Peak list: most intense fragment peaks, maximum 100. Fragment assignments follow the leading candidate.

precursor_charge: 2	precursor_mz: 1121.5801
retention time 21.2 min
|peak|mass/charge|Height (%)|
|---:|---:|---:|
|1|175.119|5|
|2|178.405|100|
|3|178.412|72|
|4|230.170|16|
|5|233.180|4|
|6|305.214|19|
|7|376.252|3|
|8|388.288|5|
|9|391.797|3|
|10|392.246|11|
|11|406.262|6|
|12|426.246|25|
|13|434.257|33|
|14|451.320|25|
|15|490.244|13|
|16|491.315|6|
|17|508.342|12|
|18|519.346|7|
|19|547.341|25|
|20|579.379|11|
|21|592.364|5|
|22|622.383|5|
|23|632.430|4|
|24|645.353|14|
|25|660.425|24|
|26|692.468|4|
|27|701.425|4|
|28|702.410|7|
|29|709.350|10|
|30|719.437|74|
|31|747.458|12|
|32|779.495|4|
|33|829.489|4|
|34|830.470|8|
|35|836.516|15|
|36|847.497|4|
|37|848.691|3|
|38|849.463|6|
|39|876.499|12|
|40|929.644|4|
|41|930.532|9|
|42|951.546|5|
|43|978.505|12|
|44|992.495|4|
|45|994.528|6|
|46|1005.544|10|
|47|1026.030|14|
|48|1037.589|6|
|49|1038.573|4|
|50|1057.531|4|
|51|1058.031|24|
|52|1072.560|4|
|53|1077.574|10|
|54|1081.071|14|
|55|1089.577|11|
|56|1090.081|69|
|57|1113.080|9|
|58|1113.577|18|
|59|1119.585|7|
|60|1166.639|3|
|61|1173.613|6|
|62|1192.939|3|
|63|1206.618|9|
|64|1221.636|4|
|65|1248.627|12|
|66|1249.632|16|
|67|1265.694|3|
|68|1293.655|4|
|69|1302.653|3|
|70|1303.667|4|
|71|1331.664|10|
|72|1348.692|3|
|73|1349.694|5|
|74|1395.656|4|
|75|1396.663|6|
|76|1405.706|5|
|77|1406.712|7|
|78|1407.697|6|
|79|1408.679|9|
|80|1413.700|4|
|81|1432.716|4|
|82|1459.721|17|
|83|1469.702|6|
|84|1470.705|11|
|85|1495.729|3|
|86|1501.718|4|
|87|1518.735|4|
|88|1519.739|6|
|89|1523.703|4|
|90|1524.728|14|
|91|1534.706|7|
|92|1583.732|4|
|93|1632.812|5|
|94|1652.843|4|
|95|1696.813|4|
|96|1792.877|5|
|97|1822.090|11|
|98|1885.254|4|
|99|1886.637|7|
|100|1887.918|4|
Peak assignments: y1 +K[TMTpro] = 451.32, y2 +G = 508.34, y3 +N = 622.38, y4 +P = 719.44, y5 +Q = 847.50, y6 +M[Oxidation] = 994.53, b1 +[TMTpro]-E = 434.26, b2 +I = 547.34, b3 +L = 660.43, b4 +S = 747.46, b5 +E = 876.50, b6 +E = 1005.54, b7 +N = 1119.59, b8 +E = 1248.63, b9 +M[Oxidation] = 1395.66, y2-NH3 = 491.32, y4-H2O = 701.43, y4-NH3 = 702.41, y5-NH3 = 830.47, y6-CH4SO = 930.53, y8-CH4SO = 1173.61, y9-CH4SO = 1302.65, y11-CH4SO = 1518.74, b9-CH4SO = 1331.66, b10-CH4SO = 1459.72, a1 = 406.26, a2 = 519.35, a3 = 632.43, parent-CH4SO^2+ = 1089.58, tag ion = 305.21, b8 13C = 1249.63, y9-CH4SO 13C = 1303.67, b9 13C = 1396.66, y11-CH4SO 13C = 1519.74
Putative peptide: [TMTpro]-EILSEENEM[Oxidation]QPNGK[TMTpro] (prob. 99%)
Mods: a TMTpro tag on the N-terminus, oxidation on M9 and a TMTpro tag on K14; Backbone bonds with an ion: 13 of 13; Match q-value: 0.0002; Protein: Long-chain-fatty-acid--CoA ligase 4 (ACSL4, O60488); Species: Homo sapiens; Residues whose order the peaks leave open: none

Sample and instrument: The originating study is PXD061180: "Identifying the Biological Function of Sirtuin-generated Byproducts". Sample origin: Homo sapiens. Conditions of this sample: strain: HCT116; material: cell lysate; extract: soluble fraction after 48-58 °C heat gradient; multiplexed treatments: water control, O-acetyl-ADP-ribose, ADP-ribose, nicotinamide, NAD, AMP (1 mM each). The protein sample was treated with trypsin for digestion. Peptides were fragmented with HCD and the spectra were recorded on Orbitrap Fusion Lumos.